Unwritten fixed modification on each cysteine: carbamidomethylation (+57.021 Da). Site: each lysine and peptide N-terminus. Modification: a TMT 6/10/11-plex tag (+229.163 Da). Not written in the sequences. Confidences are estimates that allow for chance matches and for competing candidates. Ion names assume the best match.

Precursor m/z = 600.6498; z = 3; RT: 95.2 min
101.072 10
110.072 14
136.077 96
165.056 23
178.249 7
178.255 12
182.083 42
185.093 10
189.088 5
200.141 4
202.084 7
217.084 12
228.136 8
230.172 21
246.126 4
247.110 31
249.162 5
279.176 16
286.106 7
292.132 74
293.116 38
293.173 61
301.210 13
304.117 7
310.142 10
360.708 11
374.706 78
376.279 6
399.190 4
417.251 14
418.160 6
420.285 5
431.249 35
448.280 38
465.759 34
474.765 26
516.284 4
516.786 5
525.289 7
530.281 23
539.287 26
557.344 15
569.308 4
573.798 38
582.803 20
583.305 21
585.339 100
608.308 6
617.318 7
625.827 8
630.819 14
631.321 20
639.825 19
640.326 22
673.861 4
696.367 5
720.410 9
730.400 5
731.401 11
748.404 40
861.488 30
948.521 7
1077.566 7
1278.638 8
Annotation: [(585.34, "b3"), (136.08, "Y immonium"), (374.71, "b4++"), (292.13, "y2-H2O"), (293.17, "b3++"), (182.08, "y1"), (748.40, "b4"), (573.80, "b8-H2O++"), (448.28, "b2"), (293.12, "y2-NH3"), (431.25, "b5++"), (465.76, "b6-H2O++"), (861.49, "b5"), (474.77, "b6++"), (539.29, "b7++"), (530.28, "b7-H2O++"), (640.33, "b9++ isotope"), (583.31, "b8++ isotope"), (230.17, "intact tag"), (582.80, "b8++"), (631.32, "b9-H2O++ isotope"), (639.83, "b9++"), (557.34, "a3"), (110.07, "H immonium"), (630.82, "b9-H2O++"), (301.21, "b1"), (217.08, "internal SE"), (101.07, "Q immonium"), (310.14, "y2"), (720.41, "a4"), (228.14, "internal NI"), (1278.64, "b9"), (286.11, "internal SES-H2O"), (948.52, "b6"), (304.12, "internal SES"), (202.08, "internal SN"), (1077.57, "b7"), (418.16, "internal SESN"), (730.40, "b4-H2O"), (420.29, "a2"), (696.37, "b10++"), (189.09, "internal SE-CO"), (200.14, "internal NI-CO")]
Top hit: AFHYLSESNIVQY, near certain
Modifications: only the fixed ones; Molecular formula: C81[13C]4H123N18[15N]O24; Calculated monoisotopic mass: 1798.9093 Da; Matched intensity: 84%; Backbone bonds with an ion: 12 of 12; From protein: Uroporphyrinogen decarboxylase (URO-D) domain-containing protein (Dhaf_0721, B8FVZ9); Protein positions: 89-101; Observed mass: 1798.928 Da; Cleavage: one end was not made by the enzyme

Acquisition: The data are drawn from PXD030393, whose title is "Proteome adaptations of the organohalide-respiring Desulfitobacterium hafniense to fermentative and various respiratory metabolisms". Taxon: Desulfitobacterium hafniense DCB-2. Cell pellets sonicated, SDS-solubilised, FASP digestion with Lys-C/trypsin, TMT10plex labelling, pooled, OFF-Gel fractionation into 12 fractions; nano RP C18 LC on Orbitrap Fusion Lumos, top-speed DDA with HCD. The sample: strain: DCB-2; material: cells; extract: OFF-Gel peptide fraction; fraction: 04. Protease for the digest: trypsin. Precursors were fragmented using HCD; instrument: Orbitrap Fusion Lumos.